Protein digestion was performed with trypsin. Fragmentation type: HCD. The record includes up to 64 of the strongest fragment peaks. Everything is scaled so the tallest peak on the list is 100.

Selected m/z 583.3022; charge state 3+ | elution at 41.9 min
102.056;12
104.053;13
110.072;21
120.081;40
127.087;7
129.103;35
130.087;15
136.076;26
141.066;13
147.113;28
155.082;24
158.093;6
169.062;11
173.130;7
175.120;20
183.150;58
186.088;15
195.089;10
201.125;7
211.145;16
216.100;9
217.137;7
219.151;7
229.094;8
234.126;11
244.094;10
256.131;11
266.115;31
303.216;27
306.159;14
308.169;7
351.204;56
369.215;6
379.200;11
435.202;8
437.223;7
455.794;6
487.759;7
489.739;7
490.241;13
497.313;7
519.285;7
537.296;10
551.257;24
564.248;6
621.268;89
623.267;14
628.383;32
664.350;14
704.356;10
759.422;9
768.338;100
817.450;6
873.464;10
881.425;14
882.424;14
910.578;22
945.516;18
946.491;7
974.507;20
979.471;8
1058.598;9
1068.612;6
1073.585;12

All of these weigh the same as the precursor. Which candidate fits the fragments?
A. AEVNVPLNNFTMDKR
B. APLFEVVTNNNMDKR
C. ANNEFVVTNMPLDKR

C, which is ANNEFVVTNMPLDKR.

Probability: 99%
Ion assignments: 175.120 = y_1; 303.216 = y_2; 628.383 = y_5; 759.422 = y_6; 873.464 = y_7; 974.507 = y_8; 487.759 = y_8++; 1073.585 = y_9; 537.296 = y_9++; 186.088 = b_2; 169.062 = b_2-NH3; 158.093 = a_2; 102.056 = imm(E); 104.053 = imm(M); 120.081 = imm(F)